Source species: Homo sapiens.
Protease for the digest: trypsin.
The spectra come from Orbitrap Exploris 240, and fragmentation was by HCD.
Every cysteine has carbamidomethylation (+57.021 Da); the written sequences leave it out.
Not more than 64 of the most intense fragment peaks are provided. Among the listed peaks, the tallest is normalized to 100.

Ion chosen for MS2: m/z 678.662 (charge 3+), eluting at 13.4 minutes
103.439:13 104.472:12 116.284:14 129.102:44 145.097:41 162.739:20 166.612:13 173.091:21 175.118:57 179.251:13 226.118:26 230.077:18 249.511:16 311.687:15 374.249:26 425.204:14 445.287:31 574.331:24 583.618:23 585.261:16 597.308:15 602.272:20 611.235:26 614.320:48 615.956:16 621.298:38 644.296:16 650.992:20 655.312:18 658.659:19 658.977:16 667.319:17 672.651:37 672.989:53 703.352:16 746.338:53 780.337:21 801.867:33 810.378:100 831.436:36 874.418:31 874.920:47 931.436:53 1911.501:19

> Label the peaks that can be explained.
y1+ +R 175.12; y3+ +AK 374.25; y4+ +A 445.29; y5+ +E 574.33; y7+ +QE 831.44; y12++ 746.34; y13++ +Q 810.38; y14++ +K 874.42; y15++ +N 931.44; y15+++ 621.30; b2+ +AT 173.09; b10++ 602.27; y13-NH3++ 801.87; a2+ 145.10; prec-H2O+++ 672.65; prec-NH3+++ 672.99; y14++ isotope 874.92

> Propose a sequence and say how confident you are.
ATNKQMREEDQEEAAKR [0.99]